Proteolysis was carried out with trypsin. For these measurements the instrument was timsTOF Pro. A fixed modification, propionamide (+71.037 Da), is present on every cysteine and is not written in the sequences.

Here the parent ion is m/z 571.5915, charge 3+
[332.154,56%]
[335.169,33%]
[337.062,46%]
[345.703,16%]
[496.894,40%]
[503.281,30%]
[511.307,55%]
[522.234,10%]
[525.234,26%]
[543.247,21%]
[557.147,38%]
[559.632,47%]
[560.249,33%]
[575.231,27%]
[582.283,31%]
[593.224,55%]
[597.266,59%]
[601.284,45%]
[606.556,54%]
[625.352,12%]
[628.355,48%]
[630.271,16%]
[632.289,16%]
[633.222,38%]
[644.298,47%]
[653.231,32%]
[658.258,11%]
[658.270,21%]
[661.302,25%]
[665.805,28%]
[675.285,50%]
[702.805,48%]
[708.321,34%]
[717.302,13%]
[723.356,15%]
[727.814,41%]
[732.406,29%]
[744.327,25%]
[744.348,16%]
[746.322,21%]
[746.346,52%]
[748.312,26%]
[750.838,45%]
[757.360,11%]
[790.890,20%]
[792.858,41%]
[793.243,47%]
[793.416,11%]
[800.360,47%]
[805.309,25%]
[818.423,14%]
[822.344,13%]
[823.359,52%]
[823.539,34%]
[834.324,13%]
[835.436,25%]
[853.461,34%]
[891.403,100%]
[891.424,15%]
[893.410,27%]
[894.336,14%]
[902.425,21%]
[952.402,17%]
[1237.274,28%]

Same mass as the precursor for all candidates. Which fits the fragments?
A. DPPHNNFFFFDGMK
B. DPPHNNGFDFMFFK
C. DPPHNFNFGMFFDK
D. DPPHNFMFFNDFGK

A, namely DPPHNNFFFFDGMK. The b and y ion matches total 8 for A, 2 for B, 5 for C and 2 for D.

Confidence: 99%
Peak identities: 891.403 y7 | 597.266 y5 | 675.285 b6 | 750.838 y12++ | 335.169 y3 | 952.402 b8-NH3 | 632.289 b10++ | 744.348 y6 | 822.344 b7 | 658.258 b6-NH3